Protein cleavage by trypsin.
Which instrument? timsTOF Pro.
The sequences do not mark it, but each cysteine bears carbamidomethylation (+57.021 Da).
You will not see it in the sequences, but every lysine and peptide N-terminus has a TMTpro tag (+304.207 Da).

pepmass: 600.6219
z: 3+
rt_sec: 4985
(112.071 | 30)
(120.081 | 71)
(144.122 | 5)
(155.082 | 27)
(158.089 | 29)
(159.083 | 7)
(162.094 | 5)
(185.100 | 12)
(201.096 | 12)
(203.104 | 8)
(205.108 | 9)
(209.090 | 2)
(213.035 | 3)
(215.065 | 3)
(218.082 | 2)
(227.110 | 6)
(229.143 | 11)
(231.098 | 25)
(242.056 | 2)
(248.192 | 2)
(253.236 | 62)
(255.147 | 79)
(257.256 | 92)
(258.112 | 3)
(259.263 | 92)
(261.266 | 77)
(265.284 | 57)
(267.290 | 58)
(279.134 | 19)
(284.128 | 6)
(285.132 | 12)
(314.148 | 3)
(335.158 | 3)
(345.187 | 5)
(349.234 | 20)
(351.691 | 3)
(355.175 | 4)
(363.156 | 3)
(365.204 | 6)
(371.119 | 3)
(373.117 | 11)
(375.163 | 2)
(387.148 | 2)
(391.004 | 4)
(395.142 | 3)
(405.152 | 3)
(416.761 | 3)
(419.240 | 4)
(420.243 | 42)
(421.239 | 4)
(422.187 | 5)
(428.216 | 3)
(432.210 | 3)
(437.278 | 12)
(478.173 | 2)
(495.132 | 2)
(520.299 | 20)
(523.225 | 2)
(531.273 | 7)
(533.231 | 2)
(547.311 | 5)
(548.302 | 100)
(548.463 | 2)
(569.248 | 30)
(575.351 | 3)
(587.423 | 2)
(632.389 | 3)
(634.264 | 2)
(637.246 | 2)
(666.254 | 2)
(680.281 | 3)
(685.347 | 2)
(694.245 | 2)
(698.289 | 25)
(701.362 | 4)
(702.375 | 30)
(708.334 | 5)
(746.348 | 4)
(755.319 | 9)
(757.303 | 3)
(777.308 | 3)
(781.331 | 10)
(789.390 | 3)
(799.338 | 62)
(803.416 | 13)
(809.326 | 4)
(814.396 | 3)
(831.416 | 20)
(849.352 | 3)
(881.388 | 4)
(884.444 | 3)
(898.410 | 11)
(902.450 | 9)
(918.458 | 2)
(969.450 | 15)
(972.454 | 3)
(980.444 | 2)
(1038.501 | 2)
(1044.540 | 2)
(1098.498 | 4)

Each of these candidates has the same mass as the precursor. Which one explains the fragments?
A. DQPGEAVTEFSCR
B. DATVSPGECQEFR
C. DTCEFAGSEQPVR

Best fit: A

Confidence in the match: almost certain
Interpreted peaks:
120.08,F immonium
285.13,y4^2
395.14,int(FSC)
405.15,y3-17
420.24,b1
422.19,y3
520.30,a2
531.27,b2-17
548.30,b2
569.25,y4
680.28,y5-18
685.35,b4-17
698.29,y5
702.38,b4
781.33,y6-18
799.34,y6
814.40,b5-17
831.42,b5
881.39,y7-17
884.44,b6-18
898.41,y7
902.45,b6
969.45,y8
1098.50,y9